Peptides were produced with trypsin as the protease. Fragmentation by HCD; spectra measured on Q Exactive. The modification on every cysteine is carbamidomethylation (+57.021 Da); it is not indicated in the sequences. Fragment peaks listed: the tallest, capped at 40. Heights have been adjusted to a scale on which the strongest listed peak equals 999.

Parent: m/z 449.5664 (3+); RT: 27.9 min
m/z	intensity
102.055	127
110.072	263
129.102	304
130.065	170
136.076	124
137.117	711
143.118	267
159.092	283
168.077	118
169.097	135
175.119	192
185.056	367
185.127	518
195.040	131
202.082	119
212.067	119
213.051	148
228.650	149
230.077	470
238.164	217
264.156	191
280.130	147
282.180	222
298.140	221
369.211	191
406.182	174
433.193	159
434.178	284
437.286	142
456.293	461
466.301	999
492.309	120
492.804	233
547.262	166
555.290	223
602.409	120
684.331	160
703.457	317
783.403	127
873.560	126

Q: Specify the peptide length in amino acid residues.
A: A total of 11 residues.

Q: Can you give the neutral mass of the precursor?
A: The m/z less the proton mass (1.00728), all multiplied by 3, is 1345.677 Da.

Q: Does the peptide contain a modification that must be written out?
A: Yes. On the peptide: a heavy SILAC label on R11.

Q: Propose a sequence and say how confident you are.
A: QNAHIVEWSPR(+10)
Posterior probability: 99%
Alternative assignments: none found

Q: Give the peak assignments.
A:
m/z 185.127: y1
m/z 434.178: b4-17
m/z 159.092: imm W
m/z 110.072: imm H
m/z 555.290: y4
m/z 282.180: y2
m/z 369.211: y3
m/z 547.262: b5-17
m/z 684.331: y5
m/z 433.193: b4-18
m/z 783.403: y6
m/z 102.055: imm E

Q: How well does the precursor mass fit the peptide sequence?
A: The error is +0.5 ppm relative to the theoretical m/z of 449.5662.

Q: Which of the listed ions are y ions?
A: y1, y2, y3, y4, y5 and y6.